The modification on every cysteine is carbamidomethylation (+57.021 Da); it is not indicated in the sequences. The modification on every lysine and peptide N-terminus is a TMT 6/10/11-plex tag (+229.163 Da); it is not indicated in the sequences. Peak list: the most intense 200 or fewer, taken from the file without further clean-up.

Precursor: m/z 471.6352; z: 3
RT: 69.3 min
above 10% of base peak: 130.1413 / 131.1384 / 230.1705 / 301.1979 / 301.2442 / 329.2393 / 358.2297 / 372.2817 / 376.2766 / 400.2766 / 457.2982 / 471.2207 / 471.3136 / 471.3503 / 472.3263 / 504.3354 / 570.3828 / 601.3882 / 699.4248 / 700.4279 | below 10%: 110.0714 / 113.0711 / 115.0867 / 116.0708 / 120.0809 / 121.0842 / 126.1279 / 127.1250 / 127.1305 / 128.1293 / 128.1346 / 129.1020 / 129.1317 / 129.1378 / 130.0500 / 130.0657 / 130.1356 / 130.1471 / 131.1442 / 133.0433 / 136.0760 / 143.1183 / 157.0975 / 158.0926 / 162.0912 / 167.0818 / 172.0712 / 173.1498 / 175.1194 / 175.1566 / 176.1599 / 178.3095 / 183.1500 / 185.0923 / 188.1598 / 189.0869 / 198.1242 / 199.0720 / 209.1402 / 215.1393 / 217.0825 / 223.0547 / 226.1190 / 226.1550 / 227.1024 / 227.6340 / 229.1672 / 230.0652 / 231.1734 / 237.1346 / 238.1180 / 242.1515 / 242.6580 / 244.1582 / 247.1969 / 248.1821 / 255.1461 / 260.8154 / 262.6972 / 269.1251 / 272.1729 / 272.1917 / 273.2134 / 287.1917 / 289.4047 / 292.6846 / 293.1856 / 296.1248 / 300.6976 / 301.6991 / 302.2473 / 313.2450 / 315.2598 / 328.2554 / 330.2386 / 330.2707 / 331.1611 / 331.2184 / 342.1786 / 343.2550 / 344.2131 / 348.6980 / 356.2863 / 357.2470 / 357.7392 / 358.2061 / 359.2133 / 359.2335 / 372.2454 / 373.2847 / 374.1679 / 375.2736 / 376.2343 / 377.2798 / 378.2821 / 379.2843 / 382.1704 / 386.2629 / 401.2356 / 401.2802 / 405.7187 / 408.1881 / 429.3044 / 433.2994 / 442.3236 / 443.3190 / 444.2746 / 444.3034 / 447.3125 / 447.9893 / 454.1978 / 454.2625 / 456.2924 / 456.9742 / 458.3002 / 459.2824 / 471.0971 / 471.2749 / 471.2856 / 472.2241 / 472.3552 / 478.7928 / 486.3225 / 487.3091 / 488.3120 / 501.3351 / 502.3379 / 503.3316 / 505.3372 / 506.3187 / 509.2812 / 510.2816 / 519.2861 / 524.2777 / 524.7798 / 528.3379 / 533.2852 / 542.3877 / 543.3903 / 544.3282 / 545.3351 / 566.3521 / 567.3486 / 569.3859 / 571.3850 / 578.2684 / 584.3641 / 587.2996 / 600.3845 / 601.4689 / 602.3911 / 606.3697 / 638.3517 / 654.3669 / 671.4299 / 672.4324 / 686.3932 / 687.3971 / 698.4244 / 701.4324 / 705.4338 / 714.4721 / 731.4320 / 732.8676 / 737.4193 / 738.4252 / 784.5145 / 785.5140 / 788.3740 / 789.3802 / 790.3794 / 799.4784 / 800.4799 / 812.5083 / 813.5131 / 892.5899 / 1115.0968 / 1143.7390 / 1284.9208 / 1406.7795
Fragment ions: 376.2766 [y1], 504.3354 [y2], 601.3882 [y3], 301.1979 [y3++], 714.4721 [y4], 357.7392 [y4++], 329.2393 [b1], 400.2766 [b2], 457.2982 [b3], 570.3828 [b4], 699.4248 [b5], 812.5083 [b6], 486.3225 [y2-H2O], 487.3091 [y2-NH3], 244.1582 [y2-NH3++], 584.3641 [y3-NH3], 292.6846 [y3-NH3++], 301.2442 [a1], 372.2817 [a2], 429.3044 [a3], 542.3877 [a4], 671.4299 [a5], 784.5145 [a6], 198.1242 [int(PQ-CO)], 226.1190 [int(PQ)], 242.1515 [int(AGI)], 230.1705 [intact tag], 126.1279 [reporter], 127.1250 [reporter], 127.1305 [reporter], 128.1293 [reporter], 128.1346 [reporter], 129.1317 [reporter], 129.1378 [reporter], 130.1356 [reporter], 130.1413 [reporter], 130.1471 [reporter], 131.1384 [reporter], 131.1442 [reporter], 231.1734 [intact tag isotope], 293.1856 [y3-NH3++ isotope], 301.6991 [y3++ isotope], 302.2473 [a1 isotope], 373.2847 [a2 isotope], 377.2798 [y1 isotope], 378.2821 [y1 2nd isotope], 401.2802 [b2 isotope], 458.3002 [b3 isotope], 488.3120 [y2-NH3 isotope], 505.3372 [y2 isotope], 543.3903 [a4 isotope], 571.3850 [b4 isotope], 602.3911 [y3 isotope], 672.4324 [a5 isotope], 700.4279 [b5 isotope], 701.4324 [b5 2nd isotope], 785.5140 [a6 isotope], 813.5131 [b6 isotope]
Peptide: VAGIELPQK 99%
Formula: C59[13C]8H115N13[15N]2O17; Precursor mass error: +2.4 ppm; Matched intensity: 64%; Bonds covered: 8 of 8; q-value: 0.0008; Taxon: Arabidopsis thaliana; Residues whose order the peaks leave open: none

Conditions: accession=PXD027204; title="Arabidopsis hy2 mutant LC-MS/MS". Organism(s): Arabidopsis thaliana. Recorded for this sample: strain: Col-4; material: seedlings; genotype: wild type; medium: half-strength Murashige and Skoog, 1% sucrose, agar; fraction: 5. The protease here was trypsin. Peptides were fragmented with HCD and the spectra were recorded on Orbitrap Fusion Lumos.